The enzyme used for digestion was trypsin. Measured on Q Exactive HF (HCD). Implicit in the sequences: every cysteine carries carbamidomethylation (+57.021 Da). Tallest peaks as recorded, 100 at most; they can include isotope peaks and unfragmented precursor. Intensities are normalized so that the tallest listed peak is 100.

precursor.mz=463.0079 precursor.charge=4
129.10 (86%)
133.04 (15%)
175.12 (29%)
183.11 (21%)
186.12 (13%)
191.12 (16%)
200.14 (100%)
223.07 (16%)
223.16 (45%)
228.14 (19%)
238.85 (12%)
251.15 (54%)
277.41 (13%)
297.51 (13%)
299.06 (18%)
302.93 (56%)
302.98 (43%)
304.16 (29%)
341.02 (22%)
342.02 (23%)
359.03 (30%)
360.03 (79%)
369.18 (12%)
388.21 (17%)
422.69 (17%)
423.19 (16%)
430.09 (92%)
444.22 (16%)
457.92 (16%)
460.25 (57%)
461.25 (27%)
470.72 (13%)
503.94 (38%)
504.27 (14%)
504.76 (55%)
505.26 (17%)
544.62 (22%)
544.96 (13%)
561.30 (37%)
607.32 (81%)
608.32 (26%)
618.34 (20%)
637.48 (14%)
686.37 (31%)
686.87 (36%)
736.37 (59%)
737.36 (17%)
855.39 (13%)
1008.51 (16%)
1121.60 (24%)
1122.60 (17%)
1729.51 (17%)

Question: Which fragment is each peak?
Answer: 200.14 a2 | 607.32 y5 | 736.37 y6 | 460.25 y4 | 504.76 y9++ | 251.15 internal LH | 223.16 internal LH-CO | 561.30 y10++ | 686.87 b12-NH3++ | 686.37 y12++ | 175.12 y1 | 304.16 y2 | 461.25 y4 13C | 608.32 y5 13C | 1121.60 y10 | 228.14 b2 | 388.21 internal LHH | 1122.60 y10 13C | 505.26 y9++ 13C | 457.92 y12+++ | 1008.51 y9 | 186.12 internal GK

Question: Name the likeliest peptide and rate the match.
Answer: NLLHHILSGKEFGVER, near certain, 99%

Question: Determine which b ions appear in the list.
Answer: b2.